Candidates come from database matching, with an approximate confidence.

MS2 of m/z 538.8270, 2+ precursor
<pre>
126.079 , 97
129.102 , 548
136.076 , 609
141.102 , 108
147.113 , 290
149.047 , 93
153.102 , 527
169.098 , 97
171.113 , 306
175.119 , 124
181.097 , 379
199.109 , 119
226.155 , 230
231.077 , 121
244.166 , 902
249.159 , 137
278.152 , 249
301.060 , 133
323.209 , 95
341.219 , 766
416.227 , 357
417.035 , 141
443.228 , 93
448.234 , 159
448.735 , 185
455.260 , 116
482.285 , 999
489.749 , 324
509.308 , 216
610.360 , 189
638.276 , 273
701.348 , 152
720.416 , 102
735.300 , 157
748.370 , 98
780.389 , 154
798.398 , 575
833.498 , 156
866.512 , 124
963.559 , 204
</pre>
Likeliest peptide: IPAK[Carbamidomethyl]TPPAPK, likely
Peaks accounted for:
y1+	147.113
y2+	244.166
y5+	509.308
y6+	610.360
y8+	866.512
y9+	963.559
y9++	482.285
b8+	833.498
y1-H2O+	129.102
y2-H2O+	226.155
internal-PAK[Carbamidomethyl]T	455.260

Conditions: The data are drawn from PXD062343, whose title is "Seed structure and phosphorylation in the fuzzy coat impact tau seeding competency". Biological source: Homo sapiens. The digesting enzyme was trypsin. Fragment spectra were generated by HCD and measured on Orbitrap Exploris 480.